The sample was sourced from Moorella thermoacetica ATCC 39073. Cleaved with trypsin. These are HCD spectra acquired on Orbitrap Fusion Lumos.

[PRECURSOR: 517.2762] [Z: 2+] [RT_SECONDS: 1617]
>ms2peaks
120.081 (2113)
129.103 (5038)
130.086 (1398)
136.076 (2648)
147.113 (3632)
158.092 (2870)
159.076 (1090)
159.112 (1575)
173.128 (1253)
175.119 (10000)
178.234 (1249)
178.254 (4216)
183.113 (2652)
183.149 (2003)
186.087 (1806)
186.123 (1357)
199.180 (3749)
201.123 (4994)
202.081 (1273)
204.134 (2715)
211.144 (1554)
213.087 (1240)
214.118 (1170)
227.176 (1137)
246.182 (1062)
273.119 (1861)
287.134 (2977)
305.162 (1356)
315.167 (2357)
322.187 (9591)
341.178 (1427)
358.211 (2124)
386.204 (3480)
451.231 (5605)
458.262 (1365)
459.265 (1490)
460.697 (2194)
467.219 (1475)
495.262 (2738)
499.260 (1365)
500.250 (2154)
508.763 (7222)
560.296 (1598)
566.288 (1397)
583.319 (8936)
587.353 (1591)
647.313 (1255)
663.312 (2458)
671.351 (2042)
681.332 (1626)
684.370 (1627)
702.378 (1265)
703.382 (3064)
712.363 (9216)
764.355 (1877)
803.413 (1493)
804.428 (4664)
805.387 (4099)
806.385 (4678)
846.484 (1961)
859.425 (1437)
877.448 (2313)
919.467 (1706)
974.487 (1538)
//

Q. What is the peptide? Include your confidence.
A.
- RLTPDEFR (confident, 99%)

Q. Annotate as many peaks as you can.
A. 120.081 immonium F, 158.092 y1-NH3, 175.119 y1, 305.162 y2-NH3, 322.187 y2, 451.231 y3, 508.763 parent-NH3^2, 566.288 b5-NH3, 583.319 b5, 663.312 y5, 684.370 a6, 712.363 b6, 764.355 y6, 859.425 b7, 877.448 y7